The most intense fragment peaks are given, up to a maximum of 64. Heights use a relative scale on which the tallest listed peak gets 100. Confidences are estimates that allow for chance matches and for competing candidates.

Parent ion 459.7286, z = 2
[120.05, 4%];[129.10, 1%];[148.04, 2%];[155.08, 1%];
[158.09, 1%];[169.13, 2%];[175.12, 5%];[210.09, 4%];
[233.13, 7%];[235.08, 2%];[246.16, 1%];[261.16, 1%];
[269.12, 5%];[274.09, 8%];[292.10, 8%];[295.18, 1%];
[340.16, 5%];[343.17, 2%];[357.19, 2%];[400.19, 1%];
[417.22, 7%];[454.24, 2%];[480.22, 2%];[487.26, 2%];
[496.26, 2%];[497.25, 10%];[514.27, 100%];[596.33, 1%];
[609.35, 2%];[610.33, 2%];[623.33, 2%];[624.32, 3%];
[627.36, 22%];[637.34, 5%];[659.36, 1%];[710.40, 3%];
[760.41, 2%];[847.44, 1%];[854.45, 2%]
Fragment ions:
mz,ion
155.08,int PG
158.09,y1-NH3
175.12,y1
235.08,int SM(ox)
246.16,y2
269.12,int PGN
274.09,b3-H2O
292.10,b3
340.16,int PGNA
343.17,y3-NH3
400.19,y4-NH3
417.22,y4
497.25,y5-NH3
514.27,y5
610.33,y6-NH3
627.36,y6
710.40,y7-CH4SO
Putative IDs:
1. GSM(ox)LPGNAR [99%]
PTMs: oxidation on M3; Share of listed intensity explained: 78%; Backbone bonds with an ion: 5 of 8; Source protein: Circadian locomoter output cycles protein kaput (CLOCK, O15516); Protein positions: 58-66; Order not shown by the fragments: G1-M3, G6-N7

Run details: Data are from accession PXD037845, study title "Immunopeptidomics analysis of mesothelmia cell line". The sample was prepared from Homo sapiens. No protease was added before measurement. For these measurements the instrument was Orbitrap Fusion.